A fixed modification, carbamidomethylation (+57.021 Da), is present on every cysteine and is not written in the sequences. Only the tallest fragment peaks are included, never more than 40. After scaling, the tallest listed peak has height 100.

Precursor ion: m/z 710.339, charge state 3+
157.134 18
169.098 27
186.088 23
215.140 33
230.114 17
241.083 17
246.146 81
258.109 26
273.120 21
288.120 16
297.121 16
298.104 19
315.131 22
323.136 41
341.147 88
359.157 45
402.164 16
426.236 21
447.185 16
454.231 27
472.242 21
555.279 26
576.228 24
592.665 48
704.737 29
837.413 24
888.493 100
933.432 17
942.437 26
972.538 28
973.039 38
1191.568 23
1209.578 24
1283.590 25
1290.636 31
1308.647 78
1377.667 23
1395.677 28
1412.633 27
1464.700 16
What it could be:
- ETQITQIEHEVSSSGQEVQ, 90%
Elemental formula: C87H141N25O37 | Calculated monoisotopic mass: 2127.9920 Da | Intensity explained: 58% | From protein: Keratin, type I cytoskeletal 9 (KRT9, P35527) | Position in protein: 346-364 | Termini: one end was not made by the enzyme | Stretches of unproven order: E1-Q3, T5-E10, S13-E17, V18-Q19
Ions assigned: 186.088 GQ internal, 215.140 IT internal, 230.114 TQ internal, 246.146 y2, 258.109 QE internal, 273.120 SGQ internal, 297.121 GQE-H2O internal, 315.131 GQE internal, 341.147 b3-H2O, 359.157 b3, 402.164 SGQE internal, 454.231 b4-H2O, 472.242 b4, 555.279 b5-H2O, 933.432 b17-H2O++, 942.437 b17++, 1191.568 b10-H2O, 1209.578 b10, 1290.636 b11-H2O, 1308.647 b11, 1377.667 b12-H2O, 1395.677 b12, 1464.700 b13-H2O

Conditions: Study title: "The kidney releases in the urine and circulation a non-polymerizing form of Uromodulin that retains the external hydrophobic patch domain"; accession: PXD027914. The sample is from Homo sapiens. Sample conditions: method: Orbitrap Fusion Lumos, chymotrypsin digest, EThcD. enzyme=chymotrypsin. MS2 fragmentation method: HCD.